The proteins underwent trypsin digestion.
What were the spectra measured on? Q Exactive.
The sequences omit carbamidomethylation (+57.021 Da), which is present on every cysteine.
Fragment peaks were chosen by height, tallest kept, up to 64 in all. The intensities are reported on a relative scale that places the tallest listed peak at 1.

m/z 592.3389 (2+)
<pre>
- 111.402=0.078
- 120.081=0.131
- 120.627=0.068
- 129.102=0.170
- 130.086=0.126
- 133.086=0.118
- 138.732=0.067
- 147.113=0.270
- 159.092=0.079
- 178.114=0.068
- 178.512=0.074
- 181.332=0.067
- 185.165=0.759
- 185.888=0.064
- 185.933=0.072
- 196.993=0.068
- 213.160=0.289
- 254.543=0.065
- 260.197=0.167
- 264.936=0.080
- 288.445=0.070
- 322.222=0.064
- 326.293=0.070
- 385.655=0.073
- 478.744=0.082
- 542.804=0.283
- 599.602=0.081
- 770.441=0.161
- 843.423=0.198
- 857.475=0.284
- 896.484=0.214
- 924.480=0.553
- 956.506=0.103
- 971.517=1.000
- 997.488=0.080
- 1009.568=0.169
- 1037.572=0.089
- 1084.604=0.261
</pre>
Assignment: VLNSVLFELK with a sodium ion in place of a proton (+21.982 Da); the site is not settled
Confidence: good, 90%
Measured neutral mass: 1182.663 Da
Assigned peaks: [(120.081, "immonium F"), (129.102, "y1-H2O"), (130.086, "y1-NH3"), (147.113, "y1"), (185.165, "a2"), (213.160, "b2"), (260.197, "y2"), (542.804, "y9²⁺"), (770.441, "y6"), (857.475, "y7"), (896.484, "a8"), (924.480, "b8"), (971.517, "y8"), (1009.568, "a9"), (1037.572, "b9"), (1084.604, "y9")]